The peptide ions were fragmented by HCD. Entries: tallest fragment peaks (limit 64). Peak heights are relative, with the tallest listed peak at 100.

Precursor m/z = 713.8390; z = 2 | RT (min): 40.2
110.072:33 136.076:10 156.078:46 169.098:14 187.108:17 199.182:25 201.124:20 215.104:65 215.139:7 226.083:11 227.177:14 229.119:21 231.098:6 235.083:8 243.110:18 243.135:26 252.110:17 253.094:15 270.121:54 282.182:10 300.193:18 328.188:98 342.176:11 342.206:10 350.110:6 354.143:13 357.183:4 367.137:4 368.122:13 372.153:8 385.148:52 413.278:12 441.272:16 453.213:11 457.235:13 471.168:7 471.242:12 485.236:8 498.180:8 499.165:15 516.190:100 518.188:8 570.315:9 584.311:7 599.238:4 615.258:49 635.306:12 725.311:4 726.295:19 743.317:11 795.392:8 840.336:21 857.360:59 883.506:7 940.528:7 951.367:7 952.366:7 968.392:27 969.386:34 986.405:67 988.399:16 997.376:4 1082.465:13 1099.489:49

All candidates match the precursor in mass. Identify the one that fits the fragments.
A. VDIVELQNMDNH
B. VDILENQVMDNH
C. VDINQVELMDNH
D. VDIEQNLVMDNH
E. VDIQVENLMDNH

Chosen: B (VDILENQVMDNH). Ion types: b and y; matched: 7 for A, 13 for B, 7 for C, 9 for D and 8 for E.

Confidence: 99%
Fragment assignments: 156.078: y(1) +H; 270.121: y(2) +N; 385.148: y(3) +D; 516.190: y(4) +M; 615.258: y(5) +V; 743.317: y(6) +Q; 857.360: y(7) +N; 986.405: y(8) +E; 1099.489: y(9) +L; 215.104: b(2) +VD; 328.188: b(3) +I; 441.272: b(4) +L; 570.315: b(5) +E; 252.110: y(2)-18; 253.094: y(2)-17; 367.137: y(3)-18; 368.122: y(3)-17; 498.180: y(4)-18; 499.165: y(4)-17; 725.311: y(6)-18; 726.295: y(6)-17; 840.336: y(7)-17; 968.392: y(8)-18; 969.386: y(8)-17; 1082.465: y(9)-17; 795.392: b(7)-17; 187.108: a(2); 300.193: a(3); 413.278: a(4); 199.182: internal-IL-28; 201.124: internal-DI-28; 215.139: internal-LE-28; 227.177: internal-IL; 229.119: internal-DI; 243.110: internal-NQ; 243.135: internal-LE; 342.176: internal-NQV; 342.206: internal-DIL; 354.143: internal-ENQ-18; 372.153: internal-ENQ; 485.236: internal-LENQ; 110.072: imm(H)